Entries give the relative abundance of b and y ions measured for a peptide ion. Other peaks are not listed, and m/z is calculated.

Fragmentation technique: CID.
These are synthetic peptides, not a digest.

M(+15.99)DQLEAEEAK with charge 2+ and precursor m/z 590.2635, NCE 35
218.150 / 134 y2, 263.070 / 224 b2,
274.140 / 1 y5(2+), 338.661 / 2 y6(2+),
347.193 / 174 y3, 391.128 / 506 b3,
395.203 / 40 y7(2+), 459.232 / 72 y8(2+),
476.235 / 421 y4, 504.212 / 362 b4,
547.272 / 780 y5, 633.255 / 237 b5,
676.315 / 999 y6, 704.292 / 101 b6,
789.399 / 886 y7, 833.335 / 115 b7,
917.457 / 381 y8, 962.377 / 153 b8,
1032.484 / 87 y9, 1033.414 / 139 b9

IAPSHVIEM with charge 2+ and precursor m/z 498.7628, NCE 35
150.058 / 35 y1, 185.128 / 119 b2,
253.640 / 3 b5(2+), 279.101 / 76 y2,
282.181 / 1 b3, 303.174 / 1 b6(2+),
358.176 / 1 y6(2+), 359.716 / 6 b7(2+),
369.213 / 2 b4, 392.185 / 21 y3,
406.702 / 999 y7(2+), 424.237 / 103 b8(2+),
442.221 / 21 y8(2+), 491.253 / 7 y4,
506.272 / 9 b5, 605.341 / 36 b6,
628.312 / 6 y5, 715.344 / 8 y6,
718.425 / 277 b7, 812.397 / 452 y7,
847.467 / 187 b8, 883.434 / 22 y8

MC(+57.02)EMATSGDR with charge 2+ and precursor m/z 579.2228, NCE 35
175.119 / 19 y1, 268.127 / 3 y5(2+),
290.146 / 42 y2, 292.078 / 321 b2,
303.646 / 1 y6(2+), 347.167 / 95 y3,
369.166 / 4 y7(2+), 421.121 / 342 b3,
433.687 / 4 y8(2+), 434.199 / 224 y4,
513.703 / 281 y9(2+), 535.247 / 448 y5,
552.161 / 195 b4, 606.284 / 462 y6,
623.199 / 144 b5, 724.246 / 77 b6,
737.325 / 487 y7, 811.278 / 27 b7,
866.367 / 999 y8, 868.300 / 25 b8,
983.327 / 35 b9, 1026.398 / 116 y9

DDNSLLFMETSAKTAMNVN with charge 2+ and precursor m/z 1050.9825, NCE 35
345.104 / 12 b3, 346.172 / 22 y3,
432.136 / 19 b4, 468.234 / 12 y9(2+),
477.213 / 27 y4, 545.220 / 25 b5,
548.250 / 19 y5, 583.280 / 18 y11(2+),
649.297 / 45 y6, 658.304 / 48 b6,
722.334 / 5 y13(2+), 777.361 / 133 b14(2+),
777.392 / 133 y7, 805.373 / 115 b7,
812.880 / 56 b15(2+), 835.418 / 16 y15(2+),
848.429 / 102 y8, 878.400 / 120 b16(2+),
935.422 / 361 b17(2+), 935.461 / 361 y9,
936.413 / 234 b8, 984.956 / 999 b18(2+),
993.469 / 216 y18(2+), 1036.509 / 107 y10

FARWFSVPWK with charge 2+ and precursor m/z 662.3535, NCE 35
219.113 / 3 b2, 333.192 / 72 y2,
354.684 / 2 b5(2+), 375.214 / 31 b3,
382.211 / 4 y6(2+), 398.200 / 5 b6(2+),
430.245 / 540 y3, 447.735 / 10 b7(2+),
475.250 / 6 y7(2+), 496.261 / 19 b8(2+),
529.313 / 31 y4, 553.301 / 15 y8(2+),
561.293 / 21 b4, 588.819 / 18 y9(2+),
589.301 / 32 b9(2+), 616.345 / 49 y5,
708.362 / 52 b5, 763.414 / 25 y6,
795.394 / 70 b6, 894.462 / 999 b7,
949.493 / 34 y7, 991.515 / 19 b8,
1105.594 / 6 y8, 1176.631 / 14 y9,
1177.594 / 152 b9

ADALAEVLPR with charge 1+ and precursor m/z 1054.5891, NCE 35
371.193 / 7 b4, 385.256 / 10 y3,
442.230 / 3 b5, 484.324 / 92 y4,
571.272 / 18 b6, 613.367 / 10 y5,
670.341 / 31 b7, 684.404 / 16 y6,
783.425 / 11 b8, 797.488 / 11 y7,
868.525 / 999 y8, 880.477 / 2 b9,
983.552 / 6 y9

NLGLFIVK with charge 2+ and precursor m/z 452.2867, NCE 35
147.113 / 16 y1, 228.134 / 337 b2,
246.181 / 18 y2, 285.156 / 36 b3,
359.265 / 13 y3, 395.265 / 47 y7(2+),
398.240 / 36 b4, 506.334 / 80 y4,
545.308 / 6 b5, 619.418 / 49 y5,
658.392 / 11 b6, 676.439 / 999 y6,
757.461 / 25 b7, 789.523 / 11 y7

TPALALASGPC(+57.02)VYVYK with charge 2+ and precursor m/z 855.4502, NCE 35
270.145 / 19 b3, 310.176 / 122 y2,
383.229 / 65 b4, 409.245 / 113 y3,
454.266 / 120 b5, 493.244 / 1 y8(2+),
536.760 / 2 y9(2+), 567.350 / 244 b6,
572.279 / 245 y10(2+), 572.308 / 245 y4,
638.387 / 278 b7, 664.339 / 7 y12(2+),
671.376 / 29 y5, 720.881 / 35 y13(2+),
725.419 / 192 b8, 756.400 / 17 y14(2+),
782.441 / 122 b9, 804.926 / 23 y15(2+),
831.407 / 16 y6, 879.493 / 6 b10,
928.460 / 557 y7, 985.481 / 999 y8,
1039.524 / 17 b11, 1072.513 / 779 y9,
1138.593 / 174 b12, 1143.550 / 676 y10,
1256.634 / 328 y11, 1301.656 / 98 b13,
1327.672 / 184 y12, 1400.724 / 194 b14,
1440.755 / 26 y13, 1511.793 / 5 y14,
1563.788 / 54 b15

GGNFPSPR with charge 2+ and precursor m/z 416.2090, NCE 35
175.119 / 3 y1, 229.093 / 49 b3,
272.172 / 28 y2, 302.166 / 4 y5(2+),
359.188 / 117 y6(2+), 359.204 / 117 y3,
376.162 / 616 b4, 387.698 / 5 y7(2+),
456.257 / 999 y4, 473.214 / 26 b5,
560.246 / 15 b6, 603.325 / 67 y5,
657.299 / 1 b7, 717.368 / 10 y6

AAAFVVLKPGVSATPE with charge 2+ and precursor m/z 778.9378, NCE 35
245.113 / 259 y2, 346.161 / 48 y3,
361.187 / 20 b4, 417.198 / 12 y4,
443.237 / 5 y9(2+), 460.255 / 95 b5,
504.230 / 46 y5, 527.326 / 5 b11(2+),
549.314 / 2 y11(2+), 559.324 / 208 b6,
598.848 / 2 y12(2+), 603.298 / 6 y6,
606.361 / 9 b13(2+), 656.885 / 111 b14(2+),
660.320 / 4 y7, 672.382 / 650 y13(2+),
672.408 / 650 b7, 705.411 / 31 b15(2+),
707.901 / 2 y14(2+), 743.419 / 2 y15(2+),
757.373 / 999 y8, 800.503 / 301 b8,
885.468 / 307 y9, 897.556 / 4 b9,
954.577 / 8 b10, 998.552 / 148 y10,
1053.646 / 178 b11, 1097.620 / 102 y11,
1140.678 / 23 b12, 1196.688 / 32 y12,
1211.715 / 87 b13, 1312.762 / 820 b14,
1343.757 / 1 y13

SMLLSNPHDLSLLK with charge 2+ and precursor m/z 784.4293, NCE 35
219.080 / 2 b2, 260.197 / 24 y2,
332.164 / 216 b3, 373.281 / 48 y3,
413.245 / 30 y7(2+), 440.721 / 10 b8(2+),
445.248 / 104 b4, 460.313 / 84 y4,
461.771 / 48 y8(2+), 498.234 / 45 b9(2+),
518.793 / 11 y9(2+), 532.280 / 62 b5,
554.776 / 20 b10(2+), 562.309 / 100 y10(2+),
573.397 / 152 y5, 598.292 / 13 b11(2+),
618.851 / 230 y11(2+), 646.323 / 92 b6,
675.393 / 381 y12(2+), 688.424 / 139 y6,
711.376 / 40 b13(2+), 740.913 / 31 y13(2+),
743.376 / 20 b7, 825.483 / 123 y7,
880.435 / 61 b8, 922.536 / 999 y8,
995.461 / 116 b9, 1036.579 / 338 y9,
1108.546 / 99 b10, 1123.611 / 538 y10,
1195.578 / 45 b11, 1236.695 / 137 y11,
1308.662 / 53 b12, 1349.779 / 32 y12,
1421.746 / 110 b13

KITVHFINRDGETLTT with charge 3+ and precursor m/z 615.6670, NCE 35
221.113 / 44 y2, 242.186 / 4 b2,
290.184 / 5 b5(2+), 334.197 / 4 y3,
343.234 / 1 b3, 363.719 / 9 b6(2+),
420.261 / 12 b7(2+), 435.245 / 7 y4,
442.302 / 6 b4, 446.722 / 1 y8(2+),
477.282 / 4 b8(2+), 555.333 / 18 b9(2+),
564.288 / 19 y5, 579.361 / 24 b5,
612.846 / 1 b10(2+), 621.309 / 2 y6,
633.820 / 6 y11(2+), 641.357 / 10 b11(2+),
702.349 / 9 y12(2+), 705.878 / 120 b12(2+),
726.430 / 8 b6, 736.336 / 4 y7,
751.884 / 5 y13(2+), 756.402 / 142 b13(2+),
802.407 / 36 y14(2+), 812.944 / 999 b14(2+),
839.514 / 2 b7, 858.949 / 123 y15(2+),
863.468 / 734 b15(2+), 892.437 / 2 y8,
953.557 / 1 b8, 1006.480 / 11 y9,
1109.658 / 1 b9, 1119.564 / 5 y10,
1224.685 / 1 b10, 1266.632 / 2 y11